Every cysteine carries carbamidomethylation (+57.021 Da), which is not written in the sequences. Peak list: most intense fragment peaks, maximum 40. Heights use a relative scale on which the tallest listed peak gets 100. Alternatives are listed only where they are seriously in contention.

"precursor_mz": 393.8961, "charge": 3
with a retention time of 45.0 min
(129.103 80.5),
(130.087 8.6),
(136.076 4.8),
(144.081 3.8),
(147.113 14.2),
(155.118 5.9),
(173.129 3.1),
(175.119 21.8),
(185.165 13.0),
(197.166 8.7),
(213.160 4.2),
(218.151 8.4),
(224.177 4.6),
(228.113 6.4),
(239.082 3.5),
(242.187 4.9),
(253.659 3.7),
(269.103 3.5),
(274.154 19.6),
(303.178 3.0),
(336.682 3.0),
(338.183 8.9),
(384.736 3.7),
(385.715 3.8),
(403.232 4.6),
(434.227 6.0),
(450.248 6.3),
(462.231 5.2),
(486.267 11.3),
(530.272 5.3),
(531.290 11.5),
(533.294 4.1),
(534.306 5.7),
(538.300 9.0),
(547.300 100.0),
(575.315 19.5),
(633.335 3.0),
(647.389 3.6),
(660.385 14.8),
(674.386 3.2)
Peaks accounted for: y1 +K = 147.11, y2 +A = 218.15, y4 +TD = 434.23, y5 +V = 533.29, b3 +TVH = 338.18, b5 +PV = 534.31, b6 +L = 647.39, y1-H2O = 129.10, y1-NH3 = 130.09, a2 = 173.13
Leading candidate: TVHPVLVTDAK - 0.90
Modifications: none; Precursor mass error: +0.5 ppm; Bond coverage: 6 of 10; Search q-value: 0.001; Taxon: Bombyx mori; Measured neutral mass: 1178.666 Da

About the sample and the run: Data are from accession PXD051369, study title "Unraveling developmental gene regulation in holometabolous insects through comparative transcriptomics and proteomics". The sample comes from Bombyx mori. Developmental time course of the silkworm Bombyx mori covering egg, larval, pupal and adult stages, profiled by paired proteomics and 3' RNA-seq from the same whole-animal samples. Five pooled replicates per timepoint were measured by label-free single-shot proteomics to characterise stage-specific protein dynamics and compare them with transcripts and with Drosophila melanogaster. Recorded for this sample: material: whole animal; time: pupa, day 3 post-pupation; stage: pupa. Proteolysis was carried out with trypsin. For these measurements the instrument was Orbitrap Exploris 480 and fragmentation was done by HCD.